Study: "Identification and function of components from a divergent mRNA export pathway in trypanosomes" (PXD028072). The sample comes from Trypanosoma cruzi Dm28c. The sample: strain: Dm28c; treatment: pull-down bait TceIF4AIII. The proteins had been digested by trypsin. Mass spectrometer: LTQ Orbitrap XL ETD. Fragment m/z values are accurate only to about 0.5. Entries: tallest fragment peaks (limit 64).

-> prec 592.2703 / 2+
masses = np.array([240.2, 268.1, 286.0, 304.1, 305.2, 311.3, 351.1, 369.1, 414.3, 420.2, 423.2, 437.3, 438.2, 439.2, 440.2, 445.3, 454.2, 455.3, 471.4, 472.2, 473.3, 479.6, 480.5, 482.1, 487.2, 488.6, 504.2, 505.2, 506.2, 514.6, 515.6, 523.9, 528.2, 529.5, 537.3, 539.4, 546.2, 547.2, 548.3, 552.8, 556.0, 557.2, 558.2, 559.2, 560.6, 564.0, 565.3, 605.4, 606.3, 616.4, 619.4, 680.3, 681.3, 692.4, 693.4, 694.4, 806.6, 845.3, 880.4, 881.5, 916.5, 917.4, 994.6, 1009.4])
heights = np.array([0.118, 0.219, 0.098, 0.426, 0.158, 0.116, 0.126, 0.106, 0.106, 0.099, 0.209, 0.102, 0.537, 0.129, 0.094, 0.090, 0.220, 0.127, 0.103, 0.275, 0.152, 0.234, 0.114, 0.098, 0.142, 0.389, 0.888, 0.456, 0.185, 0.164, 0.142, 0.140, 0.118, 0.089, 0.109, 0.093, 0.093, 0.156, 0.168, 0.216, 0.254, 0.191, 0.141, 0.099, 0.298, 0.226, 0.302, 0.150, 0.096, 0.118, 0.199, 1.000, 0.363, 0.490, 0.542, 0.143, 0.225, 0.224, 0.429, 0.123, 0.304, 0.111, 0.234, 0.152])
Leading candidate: (pyro)-QRAPEDAEER 0.99
Modifications: cyclisation to pyroglutamate on the N-terminus
Precursor mass error: -0.4 ppm
Explained intensity: 40%
Bond coverage: 6 of 9
Neutral mass: 1182.526 Da
Residues the ladder does not order: Q1-R2, P4-E5, A7-E8
What each peak is: 240.2 = a2, 268.1 = b2, 304.1 = y2, 311.3 = a3, 423.2 = y7++, 487.2 = y4-NH3, 504.2 = y4, 547.2 = b5-H2O, 548.3 = b5-NH3, 565.3 = b5, 619.4 = y5, 680.3 = b6, 681.3 = b6 M+1, 845.3 = y7, 880.4 = b8, 881.5 = b8 M+1, 916.5 = y8, 917.4 = y8 M+1, 1009.4 = b9